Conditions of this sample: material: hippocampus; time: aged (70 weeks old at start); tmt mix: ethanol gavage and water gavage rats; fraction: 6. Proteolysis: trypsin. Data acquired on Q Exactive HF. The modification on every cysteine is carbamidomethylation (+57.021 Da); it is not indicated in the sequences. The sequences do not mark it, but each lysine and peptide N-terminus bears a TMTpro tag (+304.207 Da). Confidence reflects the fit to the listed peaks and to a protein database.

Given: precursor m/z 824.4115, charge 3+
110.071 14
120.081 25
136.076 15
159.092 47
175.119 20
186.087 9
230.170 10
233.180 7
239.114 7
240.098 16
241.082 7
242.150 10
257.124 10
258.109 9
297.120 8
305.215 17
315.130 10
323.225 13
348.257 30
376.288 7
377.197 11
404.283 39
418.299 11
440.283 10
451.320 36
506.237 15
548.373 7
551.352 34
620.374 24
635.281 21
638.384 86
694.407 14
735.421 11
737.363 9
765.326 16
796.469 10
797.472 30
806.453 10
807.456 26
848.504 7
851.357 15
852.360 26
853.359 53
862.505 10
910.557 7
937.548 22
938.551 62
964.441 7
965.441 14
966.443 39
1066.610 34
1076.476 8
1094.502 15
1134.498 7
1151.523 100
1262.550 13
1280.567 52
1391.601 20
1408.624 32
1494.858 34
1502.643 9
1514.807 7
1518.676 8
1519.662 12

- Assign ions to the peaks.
  175.12: y1 +R
377.20: y3 +MA
506.24: y4 +E
635.28: y5 +E
851.36: y7 +SE
964.44: y8 +L
404.28: b1 +V
551.35: b2 +F
638.38: b3 +S
937.55: b5 +WL
620.37: b3-H2O
806.45: b4-H2O
376.29: a1
297.12: int. QEG-H2O
315.13: int. QEG
120.08: Imm-F
159.09: Imm-W
305.22: cleaved tag

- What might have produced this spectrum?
  * VFSWLQQEGQLSEEEMAR, high

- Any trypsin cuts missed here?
  No missed cleavages.